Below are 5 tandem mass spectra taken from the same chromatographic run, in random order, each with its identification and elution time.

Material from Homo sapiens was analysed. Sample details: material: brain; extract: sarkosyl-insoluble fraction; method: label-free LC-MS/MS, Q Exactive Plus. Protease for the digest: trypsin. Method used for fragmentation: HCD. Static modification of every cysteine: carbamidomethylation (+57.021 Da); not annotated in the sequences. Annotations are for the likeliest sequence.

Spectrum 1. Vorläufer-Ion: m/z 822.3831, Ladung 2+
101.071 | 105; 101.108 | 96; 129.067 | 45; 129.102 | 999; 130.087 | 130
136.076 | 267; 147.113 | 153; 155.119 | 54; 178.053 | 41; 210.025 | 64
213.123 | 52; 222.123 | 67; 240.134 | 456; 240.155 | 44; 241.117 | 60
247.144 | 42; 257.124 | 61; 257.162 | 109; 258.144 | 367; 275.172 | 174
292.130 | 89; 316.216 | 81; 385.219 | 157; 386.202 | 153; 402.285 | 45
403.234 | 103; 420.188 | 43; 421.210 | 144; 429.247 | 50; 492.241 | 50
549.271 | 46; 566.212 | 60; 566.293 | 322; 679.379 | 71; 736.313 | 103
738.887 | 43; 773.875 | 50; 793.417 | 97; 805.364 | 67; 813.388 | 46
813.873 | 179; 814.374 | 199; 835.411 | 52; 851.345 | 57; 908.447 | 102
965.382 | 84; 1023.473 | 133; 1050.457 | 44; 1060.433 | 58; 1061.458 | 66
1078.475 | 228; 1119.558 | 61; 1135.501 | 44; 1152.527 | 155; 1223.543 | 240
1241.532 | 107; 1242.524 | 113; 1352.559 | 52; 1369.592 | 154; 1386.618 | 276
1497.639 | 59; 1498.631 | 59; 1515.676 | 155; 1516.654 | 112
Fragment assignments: 147.113 -> y1 +K, 275.172 -> y2 +Q, 403.234 -> y3 +Q, 566.293 -> y4 +Y, 679.379 -> y5 +I, 793.417 -> y6 +N, 908.447 -> y7 +D, 1023.473 -> y8 +D, 1152.527 -> y9 +E, 1223.543 -> y10 +A, 1386.618 -> y11 +Y, 1515.676 -> y12 +E, 258.144 -> b2 +KE, 421.210 -> b3 +Y, 492.241 -> b4 +A, 736.313 -> b6 +ED, 851.345 -> b7 +D, 965.382 -> b8 +N, 1078.475 -> b9 +I, 1241.532 -> b10 +Y, 1369.592 -> b11 +Q, 1497.639 -> b12 +Q, 129.102 -> y1-H2O, 130.087 -> y1-NH3, 257.162 -> y2-H2O, 385.219 -> y3-H2O, 386.202 -> y3-NH3, 549.271 -> y4-NH3, 1135.501 -> y9-NH3, 1498.631 -> y12-NH3, 240.134 -> b2-H2O, 241.117 -> b2-NH3, 1061.458 -> b9-NH3, 1352.559 -> b11-NH3, 101.108 -> a1, 813.388 -> precursor-H2O^2, 813.873 -> precursor-NH3^2, 257.124 -> int QQ, 292.130 -> int YQ, 420.188 -> int YQQ, 101.071 -> immonium Q, 136.076 -> immonium Y, 814.374 -> precursor-NH3^2 isotope
Likeliest peptide: KEYAEDDNIYQQK
How sure: high
RT: 35.0 min

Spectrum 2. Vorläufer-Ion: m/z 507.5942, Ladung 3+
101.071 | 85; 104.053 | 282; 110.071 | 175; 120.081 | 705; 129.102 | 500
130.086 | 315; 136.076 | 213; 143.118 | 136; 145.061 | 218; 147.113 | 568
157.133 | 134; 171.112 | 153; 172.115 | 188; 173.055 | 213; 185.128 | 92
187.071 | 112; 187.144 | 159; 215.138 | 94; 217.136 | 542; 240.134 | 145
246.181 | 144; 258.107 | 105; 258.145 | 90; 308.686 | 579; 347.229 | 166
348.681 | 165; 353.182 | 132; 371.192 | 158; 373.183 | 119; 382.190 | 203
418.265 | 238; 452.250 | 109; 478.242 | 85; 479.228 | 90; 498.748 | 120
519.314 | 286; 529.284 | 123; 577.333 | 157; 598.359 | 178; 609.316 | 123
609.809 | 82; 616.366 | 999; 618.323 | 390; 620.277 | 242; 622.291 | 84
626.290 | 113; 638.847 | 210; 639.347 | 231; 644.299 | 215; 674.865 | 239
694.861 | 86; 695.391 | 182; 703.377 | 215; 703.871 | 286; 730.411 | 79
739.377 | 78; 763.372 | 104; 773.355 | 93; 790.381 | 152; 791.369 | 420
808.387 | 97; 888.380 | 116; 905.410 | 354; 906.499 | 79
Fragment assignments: 147.113 -> y1 +K, 246.181 -> y2 +V, 347.229 -> y3 +T, 418.265 -> y4 +A, 519.314 -> y5 +T, 616.366 -> y6 +P, 308.686 -> y6^2, 730.411 -> y7 +N, 618.323 -> y11^2, 674.865 -> y12^2 +L, 703.377 -> y13^2 +G, 173.055 -> b2 +N(deam)G, 644.299 -> b6, 791.369 -> b7 +F, 905.410 -> b8 +N, 129.102 -> y1-H2O, 130.086 -> y1-NH3, 598.359 -> y6-H2O, 609.316 -> y11-H2O^2, 609.809 -> y11-NH3^2, 694.861 -> y13-NH3^2, 626.290 -> b6-H2O, 773.355 -> b7-H2O, 888.380 -> b8-NH3, 145.061 -> a2, 258.145 -> a3, 763.372 -> a7, 143.118 -> int GL-CO, 171.112 -> int GL, 371.192 -> int PTAT, 120.081 -> immonium F
Likeliest peptide: N(deam)GLSRDFNPTATVK
How sure: high
RT: 92.0 min

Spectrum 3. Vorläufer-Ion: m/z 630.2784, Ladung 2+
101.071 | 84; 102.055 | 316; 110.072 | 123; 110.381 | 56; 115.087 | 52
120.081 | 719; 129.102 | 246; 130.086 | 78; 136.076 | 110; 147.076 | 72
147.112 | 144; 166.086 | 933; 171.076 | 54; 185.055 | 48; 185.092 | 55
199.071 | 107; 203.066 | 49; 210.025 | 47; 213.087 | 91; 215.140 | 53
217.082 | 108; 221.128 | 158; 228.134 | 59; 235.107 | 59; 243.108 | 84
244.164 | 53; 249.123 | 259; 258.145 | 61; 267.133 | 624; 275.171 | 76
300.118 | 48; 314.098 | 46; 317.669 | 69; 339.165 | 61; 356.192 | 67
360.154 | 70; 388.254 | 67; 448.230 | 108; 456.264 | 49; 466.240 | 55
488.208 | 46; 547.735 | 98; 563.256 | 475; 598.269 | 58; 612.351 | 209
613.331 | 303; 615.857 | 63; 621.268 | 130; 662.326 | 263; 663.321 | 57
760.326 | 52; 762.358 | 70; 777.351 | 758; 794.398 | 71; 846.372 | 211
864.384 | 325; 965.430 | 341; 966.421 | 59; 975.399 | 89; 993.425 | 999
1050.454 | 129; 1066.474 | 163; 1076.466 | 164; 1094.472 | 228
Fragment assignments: 166.086 -> y1 +F, 267.133 -> y2 +T, 448.230 -> b3 +RYQ, 563.256 -> b4 +D, 662.326 -> b5 +V, 777.351 -> b6 +D, 864.384 -> b7 +S, 993.425 -> b8 +E, 1094.472 -> b9 +T, 547.735 -> b9^2, 249.123 -> y2-H2O, 760.326 -> b6-NH3, 846.372 -> b7-H2O, 488.208 -> b8-H2O^2, 1076.466 -> b9-H2O, 965.430 -> a8, 1066.474 -> a9, 621.268 -> precursor-H2O^2, 185.055 -> int DS-H2O, 199.071 -> int SE-H2O, 203.066 -> int DS, 217.082 -> int SE, 101.071 -> immonium Q, 102.055 -> immonium E, 120.081 -> immonium F, 136.076 -> immonium Y
Likeliest peptide: RYQDVDSETF
How sure: high
RT: 62.4 min

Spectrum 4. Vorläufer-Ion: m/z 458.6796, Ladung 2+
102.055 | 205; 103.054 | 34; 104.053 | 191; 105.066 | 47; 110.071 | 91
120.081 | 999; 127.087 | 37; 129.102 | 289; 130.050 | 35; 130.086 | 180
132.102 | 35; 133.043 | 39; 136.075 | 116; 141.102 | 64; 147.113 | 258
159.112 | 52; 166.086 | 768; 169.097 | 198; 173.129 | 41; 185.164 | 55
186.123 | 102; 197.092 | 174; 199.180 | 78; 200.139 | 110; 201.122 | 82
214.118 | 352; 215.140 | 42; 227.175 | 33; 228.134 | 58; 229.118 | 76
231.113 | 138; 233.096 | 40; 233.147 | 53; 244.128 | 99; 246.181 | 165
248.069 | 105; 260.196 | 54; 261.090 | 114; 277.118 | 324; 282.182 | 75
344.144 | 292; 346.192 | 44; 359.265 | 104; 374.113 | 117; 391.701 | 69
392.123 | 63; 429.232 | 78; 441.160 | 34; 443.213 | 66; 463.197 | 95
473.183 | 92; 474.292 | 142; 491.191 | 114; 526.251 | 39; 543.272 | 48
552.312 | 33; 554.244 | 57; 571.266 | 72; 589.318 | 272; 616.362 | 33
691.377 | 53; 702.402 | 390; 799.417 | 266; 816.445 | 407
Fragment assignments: 166.086 -> y1 +F, 248.069 -> b2 +SC, 392.123 -> b4 +SG, 491.191 -> b5 +V, 277.118 -> y2-H2O, 374.113 -> b4-H2O, 473.183 -> b5-H2O, 463.197 -> a5, 244.128 -> int SGV, 102.055 -> immonium E, 104.053 -> immonium M, 120.081 -> immonium F, 133.043 -> immonium C(cam)
Likeliest peptide: SCSGVMEF
How sure: fairly high
RT: 105.8 min

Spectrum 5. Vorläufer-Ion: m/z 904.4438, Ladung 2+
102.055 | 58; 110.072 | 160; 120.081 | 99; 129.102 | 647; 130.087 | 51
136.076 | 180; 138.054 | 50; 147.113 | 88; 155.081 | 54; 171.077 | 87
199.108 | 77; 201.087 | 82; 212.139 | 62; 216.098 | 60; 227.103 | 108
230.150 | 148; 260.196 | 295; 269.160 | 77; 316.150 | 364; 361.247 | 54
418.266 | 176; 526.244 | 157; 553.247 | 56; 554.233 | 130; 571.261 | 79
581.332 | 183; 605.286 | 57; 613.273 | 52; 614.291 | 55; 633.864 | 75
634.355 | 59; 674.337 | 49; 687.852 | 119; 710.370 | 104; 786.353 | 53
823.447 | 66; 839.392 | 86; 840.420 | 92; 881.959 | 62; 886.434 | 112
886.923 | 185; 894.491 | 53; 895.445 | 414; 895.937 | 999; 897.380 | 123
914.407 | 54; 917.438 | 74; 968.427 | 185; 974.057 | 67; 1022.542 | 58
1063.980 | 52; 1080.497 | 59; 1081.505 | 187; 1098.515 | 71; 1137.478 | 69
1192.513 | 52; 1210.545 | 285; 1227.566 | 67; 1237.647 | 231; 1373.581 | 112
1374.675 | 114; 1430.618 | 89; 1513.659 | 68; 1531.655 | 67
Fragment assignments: 260.196 -> y2 +KL, 361.247 -> y3 +T, 418.266 -> y4 +G, 581.332 -> y5 +Y, 710.370 -> y6 +E, 823.447 -> y7 +L, 894.491 -> y8 +A, 1022.542 -> y9 +Q, 1237.647 -> y11 +SQ, 1374.675 -> y12 +H, 687.852 -> y12^2, 840.420 -> y15^2 +GTF, 571.261 -> b5, 786.353 -> b7 +SQ, 914.407 -> b8 +Q, 1098.515 -> b10 +AL, 1227.566 -> b11 +E, 614.291 -> b11^2, 553.247 -> b5-H2O, 554.233 -> b5-NH3, 897.380 -> b8-NH3, 968.427 -> b9-NH3, 1081.505 -> b10-NH3, 1210.545 -> b11-NH3, 605.286 -> b11-H2O^2, 1430.618 -> b13-NH3, 1531.655 -> b14-NH3, 895.445 -> precursor-H2O^2, 895.937 -> precursor-NH3^2, 212.139 -> int TK-H2O, 216.098 -> int SQ, 230.150 -> int TK, 102.055 -> immonium E, 110.072 -> immonium H, 120.081 -> immonium F, 136.076 -> immonium Y
Likeliest peptide: QGTFHSQQALEYGTKL
How sure: fairly high
RT: 94.9 min